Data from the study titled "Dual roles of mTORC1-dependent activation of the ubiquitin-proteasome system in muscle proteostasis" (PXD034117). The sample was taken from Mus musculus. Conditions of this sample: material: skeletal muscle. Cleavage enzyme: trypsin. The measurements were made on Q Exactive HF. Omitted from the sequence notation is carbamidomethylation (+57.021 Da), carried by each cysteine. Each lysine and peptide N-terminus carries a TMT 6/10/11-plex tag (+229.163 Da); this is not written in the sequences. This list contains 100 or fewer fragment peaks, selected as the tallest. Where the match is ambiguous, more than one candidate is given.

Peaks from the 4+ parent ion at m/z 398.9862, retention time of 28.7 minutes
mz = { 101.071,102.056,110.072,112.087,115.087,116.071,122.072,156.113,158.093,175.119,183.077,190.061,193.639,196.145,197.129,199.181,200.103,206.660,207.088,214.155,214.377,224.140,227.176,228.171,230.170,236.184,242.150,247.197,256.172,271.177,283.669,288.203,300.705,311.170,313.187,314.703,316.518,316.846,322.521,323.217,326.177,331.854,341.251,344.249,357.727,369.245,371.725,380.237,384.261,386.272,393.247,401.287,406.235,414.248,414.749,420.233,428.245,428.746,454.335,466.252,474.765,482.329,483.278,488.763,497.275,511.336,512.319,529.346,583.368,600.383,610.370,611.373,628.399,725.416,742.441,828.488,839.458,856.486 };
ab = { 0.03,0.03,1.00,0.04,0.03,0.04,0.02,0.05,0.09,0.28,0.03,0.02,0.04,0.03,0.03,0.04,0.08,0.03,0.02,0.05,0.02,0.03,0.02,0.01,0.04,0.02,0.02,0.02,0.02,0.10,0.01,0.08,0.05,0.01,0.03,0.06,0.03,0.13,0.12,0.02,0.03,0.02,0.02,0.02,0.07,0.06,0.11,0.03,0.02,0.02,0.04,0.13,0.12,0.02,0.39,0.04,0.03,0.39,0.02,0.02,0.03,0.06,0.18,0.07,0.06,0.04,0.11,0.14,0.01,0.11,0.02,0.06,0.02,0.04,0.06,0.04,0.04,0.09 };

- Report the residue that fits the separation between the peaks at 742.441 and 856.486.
  Gap of 114.045 observed, consistent with residue mass 114.043 for asparagine (N).

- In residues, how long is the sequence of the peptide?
  Peptide length = 11 residues.

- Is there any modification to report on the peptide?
  No modification to report.

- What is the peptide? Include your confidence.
  #1 RLENNHAQLLR (0.99)

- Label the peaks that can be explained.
  175.119 is y1 | 288.203 is y2 | 401.287 is y3 | 529.346 is y4 | 600.383 is y5 | 386.272 is b1 | 193.639 is b1++ | 628.399 is b3 | 314.703 is b3++ | 742.441 is b4 | 371.725 is b4++ | 856.486 is b5 | 428.746 is b5++ | 497.275 is b6++ | 331.854 is b6+++ | 158.093 is y1-NH3 | 271.177 is y2-NH3 | 384.261 is y3-NH3 | 511.336 is y4-H2O | 512.319 is y4-NH3 | 482.329 is b2-NH3 | 611.373 is b3-NH3 | 725.416 is b4-NH3 | 839.458 is b5-NH3 | 420.233 is b5-NH3++ | 488.763 is b6-NH3++ | 828.488 is a5 | 199.181 is int. LL-CO | 200.103 is int. AQ | 214.155 is int. QL-CO | 227.176 is int. LL | 242.150 is int. QL | 313.187 is int. AQL | 101.071 is imm Q | 102.056 is imm E | 110.072 is imm H | 112.087 is imm R-NH3 | 230.170 is whole tag

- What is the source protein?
  Caveolae-associated protein 2 (Cavin2, Q63918), residues 141 to 151.